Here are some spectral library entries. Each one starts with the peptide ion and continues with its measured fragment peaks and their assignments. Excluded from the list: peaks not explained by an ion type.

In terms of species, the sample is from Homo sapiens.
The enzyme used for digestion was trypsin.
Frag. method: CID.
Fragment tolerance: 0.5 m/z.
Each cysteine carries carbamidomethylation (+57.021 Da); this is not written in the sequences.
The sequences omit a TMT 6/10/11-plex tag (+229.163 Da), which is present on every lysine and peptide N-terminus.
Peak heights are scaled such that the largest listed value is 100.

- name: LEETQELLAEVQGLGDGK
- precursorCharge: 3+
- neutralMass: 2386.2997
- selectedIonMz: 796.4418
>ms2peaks
835.8[100.0] [b13++]; 605.3[78.7] [y4+]; 743.2[57.4] [b11++]; 892.1[36.7] [b14++]; 548.2[34.4] [y3+]
433.3[30.5] [y2+]; 629.1[28.1] [b9++]; 693.2[26.0] [b10++]; 606.3[25.0] [y4+ iso1]; 376.2[23.7] [y1+]
587.2[22.1] [y4-H2O+]; 903.4[15.8] [y7+]; 536.8[10.1] [b7++]; 549.2[9.4] [y3+ iso1]; 997.6[9.4] [b17-H2O++]
1007.0[8.8] [b17++]; 718.3[8.6] [y5+]; 377.2[7.5] [y1+ iso1]; 588.1[7.3] [y4-H2O+ iso1]; 434.4[7.2] [y2+ iso1]
1185.5[6.7] [b8+]; 530.1[5.9] [y3-H2O+]
Est. probability: 0.99

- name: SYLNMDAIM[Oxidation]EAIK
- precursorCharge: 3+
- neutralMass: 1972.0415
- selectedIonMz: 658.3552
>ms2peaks
743.2[100.0] [b11++]; 376.2[87.9] [y1+]; 489.3[55.3] [y2+]; 707.7[51.1] [b10++]; 799.9[49.0] [b12++]
377.2[18.7] [y1+ iso1]; 490.3[17.1] [y2+ iso1]; 560.3[16.1] [y3+]; 642.6[14.6] [b9++]; 689.2[9.9] [y4+ or b4-H2O+]
569.7[9.0] [b8++]; 836.4[8.6] [y5+]; 1137.4[6.9] [b8+]; 1024.3[5.1] [b7+]; 837.3[4.7] [y5+ iso1]
471.2[4.3] [y2-H2O+]; 543.2[2.7] [y3-NH3+]
Est. probability: 0.99

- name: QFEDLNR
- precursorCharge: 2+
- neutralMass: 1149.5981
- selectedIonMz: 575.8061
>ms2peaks
749.2[100.0] [b4+]; 402.2[87.1] [y3+]; 634.2[14.1] [b3+]; 976.4[13.5] [b6+]; 862.5[12.9] [b5+]
793.3[11.9] [y6+]; 517.2[11.6] [y4+]; 358.3[10.6] [b1+]; 403.1[9.2] [y3+ iso1]; 750.3[8.7] [b4+ iso1]
385.2[6.1] [y3-NH3+]; 505.2[5.3] [b2+]; 175.0[4.9] [y1+]; 330.3[4.3] [a1+]; 272.1[3.2] [y2-NH3+]
646.2[2.8] [y5+]; 635.2[2.7] [b3+ iso1]; 794.4[2.3] [y6+ iso1]; 518.1[2.2] [y4+ iso1]; 977.5[2.0] [b6+ iso1]
Est. probability: 0.99